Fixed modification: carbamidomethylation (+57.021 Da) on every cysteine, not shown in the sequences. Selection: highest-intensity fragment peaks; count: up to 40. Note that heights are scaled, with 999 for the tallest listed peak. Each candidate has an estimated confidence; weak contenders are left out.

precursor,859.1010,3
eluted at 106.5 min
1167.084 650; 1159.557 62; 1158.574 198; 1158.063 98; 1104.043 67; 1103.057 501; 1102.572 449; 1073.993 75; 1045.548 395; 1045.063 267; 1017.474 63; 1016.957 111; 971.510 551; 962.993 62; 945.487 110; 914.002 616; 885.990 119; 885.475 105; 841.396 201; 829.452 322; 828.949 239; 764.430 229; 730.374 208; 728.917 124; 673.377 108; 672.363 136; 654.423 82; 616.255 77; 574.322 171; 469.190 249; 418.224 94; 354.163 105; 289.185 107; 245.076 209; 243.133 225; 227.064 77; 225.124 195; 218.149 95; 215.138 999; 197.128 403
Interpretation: EIEDFDGLEALRLEGNTVGVEAAK
Assignment confidence: 99%
Mods: none
Elemental formula: C111H179N29O41
Theoretical neutral mass: 2574.2813 Da
Precursor error: -0.1 ppm
Cleavages seen: 16 of 23
Measured neutral mass: 2574.281 Da
Residues whose order the peaks leave open: E1-I2, R12-E14, G15-T17, G19-V20, A23-K24
Annotation: 218.149 = y2, 289.185 = y3, 418.224 = y4, 574.322 = y6, 673.377 = y7, 945.487 = y10, 672.363 = y13^2, 728.917 = y14^2, 764.430 = y15^2, 828.949 = y16^2, 885.475 = y17^2, 914.002 = y18^2, 971.510 = y19^2, 1045.063 = y20^2, 1102.572 = y21^2, 1167.084 = y22^2, 243.133 = b2, 962.993 = y19-17^2, 1158.063 = y22-18^2, 1158.574 = y22-17^2, 225.124 = b2-18, 354.163 = b3-18, 469.190 = b4-18, 616.255 = b5-18, 215.138 = a2, 227.064 = internal-ED-18, 245.076 = internal-ED, 829.452 = y16^2 isotope

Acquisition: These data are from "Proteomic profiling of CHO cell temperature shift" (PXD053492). Sample species: Cricetulus griseus. Sample details: strain: CHO-K1 (monoclonal antibody producing); material: cells; medium: SFM-II; treatment: temperature shift to 31 °C. Proteins were proteolysed with trypsin. Measured on Orbitrap Eclipse (HCD).